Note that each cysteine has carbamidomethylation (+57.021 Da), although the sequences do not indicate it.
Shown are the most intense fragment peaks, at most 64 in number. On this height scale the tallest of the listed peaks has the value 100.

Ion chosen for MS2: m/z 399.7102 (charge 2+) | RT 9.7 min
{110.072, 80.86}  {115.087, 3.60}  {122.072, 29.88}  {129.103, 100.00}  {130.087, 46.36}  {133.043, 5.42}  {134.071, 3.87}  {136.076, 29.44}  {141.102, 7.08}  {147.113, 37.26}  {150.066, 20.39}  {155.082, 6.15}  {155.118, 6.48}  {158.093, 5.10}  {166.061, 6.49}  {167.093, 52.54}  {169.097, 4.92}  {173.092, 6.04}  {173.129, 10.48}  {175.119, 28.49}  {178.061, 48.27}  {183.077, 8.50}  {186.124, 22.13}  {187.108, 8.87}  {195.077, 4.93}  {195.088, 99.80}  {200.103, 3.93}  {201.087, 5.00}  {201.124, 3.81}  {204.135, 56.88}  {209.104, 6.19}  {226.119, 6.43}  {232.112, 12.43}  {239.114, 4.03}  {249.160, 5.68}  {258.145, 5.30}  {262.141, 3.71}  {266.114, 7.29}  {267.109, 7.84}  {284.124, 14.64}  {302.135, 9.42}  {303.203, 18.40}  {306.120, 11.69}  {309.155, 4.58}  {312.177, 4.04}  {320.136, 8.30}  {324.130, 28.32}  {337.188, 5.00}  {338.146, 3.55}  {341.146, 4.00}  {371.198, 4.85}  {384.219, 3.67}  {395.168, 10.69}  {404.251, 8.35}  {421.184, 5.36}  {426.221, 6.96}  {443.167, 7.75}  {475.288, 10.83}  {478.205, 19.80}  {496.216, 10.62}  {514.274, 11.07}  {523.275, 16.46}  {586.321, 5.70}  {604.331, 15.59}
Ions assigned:
147.113 → y1 +K
404.251 → y3 +EK
475.288 → y4 +A
604.331 → y5 +E
195.088 → b2 +HG
324.130 → b3 +E
395.168 → b4 +A
129.103 → y1-H2O
130.087 → y1-NH3
586.321 → y5-H2O
306.120 → b3-H2O
167.093 → a2
110.072 → imm(H)
Putative IDs:
1. HGEAEKK, likely
Measured neutral mass: 797.406 Da

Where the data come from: The biological source of the sample is Mus musculus. The protease used was trypsin. Spectra were acquired by HCD fragmentation; the instrument was Q Exactive HF.